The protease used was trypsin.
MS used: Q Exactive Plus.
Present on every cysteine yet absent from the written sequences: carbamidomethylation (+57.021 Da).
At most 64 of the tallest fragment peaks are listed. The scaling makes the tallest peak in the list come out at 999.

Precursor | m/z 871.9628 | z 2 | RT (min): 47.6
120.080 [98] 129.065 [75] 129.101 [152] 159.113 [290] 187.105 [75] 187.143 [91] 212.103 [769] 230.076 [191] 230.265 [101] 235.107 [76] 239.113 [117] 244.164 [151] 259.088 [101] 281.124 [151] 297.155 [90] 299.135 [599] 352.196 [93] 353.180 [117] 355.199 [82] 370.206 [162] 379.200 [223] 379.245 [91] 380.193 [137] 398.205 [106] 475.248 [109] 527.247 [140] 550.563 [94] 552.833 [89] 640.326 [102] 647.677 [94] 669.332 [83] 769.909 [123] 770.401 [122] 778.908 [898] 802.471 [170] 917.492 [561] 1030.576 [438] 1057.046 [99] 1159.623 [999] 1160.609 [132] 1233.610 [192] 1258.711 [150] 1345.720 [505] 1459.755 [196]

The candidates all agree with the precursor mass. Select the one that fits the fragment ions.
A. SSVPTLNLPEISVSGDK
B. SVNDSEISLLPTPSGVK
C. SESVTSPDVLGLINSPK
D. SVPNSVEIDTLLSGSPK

D fits best. Totals of matched b and y ions: 0 for A, 2 for B, 1 for C and 12 for D.

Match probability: 99%
Annotation:
m/z 1159.62: y11
m/z 778.91: y15(2+)
m/z 212.10: internal-PN
m/z 299.14: internal-PNS
m/z 917.49: y9
m/z 1345.72: y13
m/z 1030.58: y10
m/z 159.11: a2
m/z 1459.76: y14
m/z 802.47: y8
m/z 370.21: y4-H2O
m/z 129.10: y1-H2O
m/z 244.16: y2
m/z 281.12: internal-PNS-H2O
m/z 1258.71: y12
m/z 527.25: internal-PNSVE
m/z 380.19: b4-H2O
m/z 769.91: y15-H2O(2+)
m/z 770.40: y15-NH3(2+)
m/z 475.25: y5
m/z 398.21: b4
m/z 640.33: internal-PNSVEI
m/z 187.11: b2